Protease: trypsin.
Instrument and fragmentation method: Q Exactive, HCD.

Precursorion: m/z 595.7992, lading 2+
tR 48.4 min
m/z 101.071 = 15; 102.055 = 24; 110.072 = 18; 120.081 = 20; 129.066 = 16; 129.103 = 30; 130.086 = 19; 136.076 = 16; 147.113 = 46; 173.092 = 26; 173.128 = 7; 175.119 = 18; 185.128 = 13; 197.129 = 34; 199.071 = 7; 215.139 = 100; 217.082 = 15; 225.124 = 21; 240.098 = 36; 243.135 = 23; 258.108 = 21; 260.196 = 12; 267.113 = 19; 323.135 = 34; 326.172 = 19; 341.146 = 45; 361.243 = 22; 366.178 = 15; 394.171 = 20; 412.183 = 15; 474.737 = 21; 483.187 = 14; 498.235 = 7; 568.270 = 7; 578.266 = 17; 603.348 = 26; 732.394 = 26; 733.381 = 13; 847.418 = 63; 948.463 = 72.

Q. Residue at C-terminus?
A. Lysine (K).

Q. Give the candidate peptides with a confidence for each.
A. ELTDENQTLK
Confidence in the match: very strong

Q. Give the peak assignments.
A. 147.113 y1 +K; 260.196 y2 +L; 361.243 y3 +T; 603.348 y5 +NQ; 732.394 y6 +E; 847.418 y7 +D; 948.463 y8 +T; 474.737 y8 2+; 243.135 b2 +EL; 129.103 y1-H2O; 130.086 y1-NH3; 225.124 b2-H2O; 326.172 b3-H2O; 102.055 a1; 215.139 a2; 199.071 internal TD-H2O; 217.082 internal TD; 101.071 imm. Q

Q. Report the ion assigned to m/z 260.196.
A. You are looking at y2 at m/z 260.196, which corresponds to the last 2 residues (LK), charge 1+.

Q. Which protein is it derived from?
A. NSFL1 cofactor p47 (NSFL1C, Q5ZK10, Gallus gallus), residues 346 to 355.

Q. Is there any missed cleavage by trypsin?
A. Missed cleavages: none.

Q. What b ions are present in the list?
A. b2.